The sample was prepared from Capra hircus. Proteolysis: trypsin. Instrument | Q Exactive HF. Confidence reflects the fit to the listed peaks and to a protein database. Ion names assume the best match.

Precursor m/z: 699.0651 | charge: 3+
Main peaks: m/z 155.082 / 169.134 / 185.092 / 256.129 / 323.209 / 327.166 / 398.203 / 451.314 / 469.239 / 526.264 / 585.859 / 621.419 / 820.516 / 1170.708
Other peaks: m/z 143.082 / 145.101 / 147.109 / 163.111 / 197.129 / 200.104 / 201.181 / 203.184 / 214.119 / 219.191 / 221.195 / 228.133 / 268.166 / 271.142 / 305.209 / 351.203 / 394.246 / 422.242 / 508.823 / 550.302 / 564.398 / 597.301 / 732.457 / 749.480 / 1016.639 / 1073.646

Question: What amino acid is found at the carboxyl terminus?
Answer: Lysine, symbol K.

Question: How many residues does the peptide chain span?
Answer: The peptide is 21 residues long.

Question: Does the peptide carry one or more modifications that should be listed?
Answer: Yes (acetylation on the N-terminus and an iTRAQ 8-plex tag on K21).

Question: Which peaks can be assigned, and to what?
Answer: y_1 +K[iTRAQ8plex] = 451.314 | y_2 +L = 564.398 | y_3 +G = 621.419 | y_4 +Q = 749.480 | y_5 +A = 820.516 | y_7 +PV = 1016.639 | y_7^2+ = 508.823 | y_8 +G = 1073.646 | y_9 +P = 1170.708 | y_9^2+ = 585.859 | b_2 +[Acetyl]-AA = 185.092 | b_3 +A = 256.129 | b_4 +A = 327.166 | b_5 +A = 398.203 | b_6 +A = 469.239 | b_7 +G = 526.264 | b_8 +A = 597.301 | y_4-NH3 = 732.457 | a_3 = 228.133 | internal AA = 143.082 | internal PG = 155.082 | internal PV-CO = 169.134 | internal PV = 197.129 | internal AQ = 200.104 | internal AAA = 214.119 | internal GLP = 268.166 | internal AAAG = 271.142 | internal PGPV = 351.203

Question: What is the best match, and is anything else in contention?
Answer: {"[Acetyl]-AAAAAAGAASGLPGPVAQGLK[iTRAQ8plex]": "very high"}

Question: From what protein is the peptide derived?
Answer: Importin 9 (IPO9, A0A452EQA5), residues 2 to 22.

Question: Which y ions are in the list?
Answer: y1, y2, y3, y4, y5, y7, y8 and y9.

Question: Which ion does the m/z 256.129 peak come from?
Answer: mz=256.129; ion=b_3; description=the first 3 residues (AAA), charge 1+

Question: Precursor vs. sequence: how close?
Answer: -0.3 ppm, based on a calculated m/z of 699.0653.